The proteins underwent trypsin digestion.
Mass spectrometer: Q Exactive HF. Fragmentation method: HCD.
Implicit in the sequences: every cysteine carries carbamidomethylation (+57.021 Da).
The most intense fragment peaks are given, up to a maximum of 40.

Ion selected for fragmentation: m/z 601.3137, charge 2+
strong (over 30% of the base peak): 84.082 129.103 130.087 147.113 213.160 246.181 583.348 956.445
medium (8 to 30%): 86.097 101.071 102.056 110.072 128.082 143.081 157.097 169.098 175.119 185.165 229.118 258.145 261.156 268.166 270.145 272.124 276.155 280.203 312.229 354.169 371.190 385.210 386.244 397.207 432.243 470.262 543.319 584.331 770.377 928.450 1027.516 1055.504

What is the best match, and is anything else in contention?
{"GVVDRQDGEVK": 0.99}

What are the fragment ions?
84.08 is immonium K-17, 101.07 is immonium Q, 102.06 is immonium E, 129.10 is a2, 130.09 is y1-17, 147.11 is y1, 157.10 is b2, 229.12 is int(EV), 246.18 is y2, 371.19 is b4, 432.24 is y4, 770.38 is b7, 928.45 is y8-18, 956.45 is b9, 1027.52 is y9-18, 1055.50 is b10

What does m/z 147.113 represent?
m/z 147.113 is y1: the last residue (K), charge 1+.

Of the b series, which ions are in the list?
b2, b4, b7, b9 and b10.

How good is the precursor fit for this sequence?
Expected m/z 601.3122; deviation +2.5 ppm.

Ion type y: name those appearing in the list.
y1, y2 and y4.